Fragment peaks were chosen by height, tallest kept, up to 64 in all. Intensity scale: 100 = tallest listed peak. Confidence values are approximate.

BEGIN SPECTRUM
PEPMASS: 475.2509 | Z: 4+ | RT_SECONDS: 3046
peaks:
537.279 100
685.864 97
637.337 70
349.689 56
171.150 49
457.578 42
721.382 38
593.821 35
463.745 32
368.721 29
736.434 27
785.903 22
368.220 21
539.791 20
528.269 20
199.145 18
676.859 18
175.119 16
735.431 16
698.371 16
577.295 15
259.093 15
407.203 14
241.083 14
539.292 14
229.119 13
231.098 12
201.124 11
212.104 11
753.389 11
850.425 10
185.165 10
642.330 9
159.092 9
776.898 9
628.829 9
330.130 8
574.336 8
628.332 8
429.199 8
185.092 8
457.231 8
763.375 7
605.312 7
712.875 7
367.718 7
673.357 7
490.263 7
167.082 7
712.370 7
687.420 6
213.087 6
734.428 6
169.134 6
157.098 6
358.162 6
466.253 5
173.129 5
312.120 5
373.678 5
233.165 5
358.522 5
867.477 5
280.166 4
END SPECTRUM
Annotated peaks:
y(1) 175.119
y(5) 698.371
y(5)²⁺ 349.689
y(6)²⁺ 407.203
y(7)²⁺ 463.745
y(8)²⁺ 537.279
y(8)³⁺ 358.522
y(9)²⁺ 593.821
y(10)²⁺ 637.337
y(11)²⁺ 685.864
y(11)³⁺ 457.578
y(12)²⁺ 721.382
y(13)²⁺ 785.903
y(14)²⁺ 850.425
b(2) 199.145
b(4) 457.231
b(5) 528.269
y(10)-H2O²⁺ 628.332
y(10)-NH3²⁺ 628.829
y(11)-H2O²⁺ 676.859
y(12)-NH3²⁺ 712.875
y(13)-H2O²⁺ 776.898
a(2) 171.150
int(PS-CO) 157.098
int(PS-H2O) 167.082
int(SI-CO) 173.129
int(PS) 185.092
int(SI) 201.124
int(ET-H2O) 213.087
int(VE) 229.119
int(ET) 231.098
int(EE-H2O) 241.083
int(EE) 259.093
int(EEA-H2O) 312.120
int(EEA) 330.130
int(VEE) 358.162
int(VEEA) 429.199
int(PSIFLD) 673.357
Proposed peptide: VVEEAPSIFLDHETRR
Probability correct: 0.99
Theoretical neutral mass: 1896.9694 Da
Error: +2.7 ppm
Bonds covered: 11 of 15
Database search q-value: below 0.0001

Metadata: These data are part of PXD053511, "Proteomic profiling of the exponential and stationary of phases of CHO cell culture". The material is from Cricetulus griseus. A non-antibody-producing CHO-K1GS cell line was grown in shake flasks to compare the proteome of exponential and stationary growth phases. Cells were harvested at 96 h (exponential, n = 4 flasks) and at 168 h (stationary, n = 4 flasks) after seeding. Experimental condition: strain: CHO-K1GS (non-antibody producing); material: cell pellet; medium: CD FortiCHO with 4 mM L-glutamine; treatment: cycloheximide before harvest; dose: 100 µg/ml for 5 min; time: 96 h (exponential phase). Proteins were proteolysed with trypsin. MS2 spectra: HCD, acquired on Orbitrap Eclipse.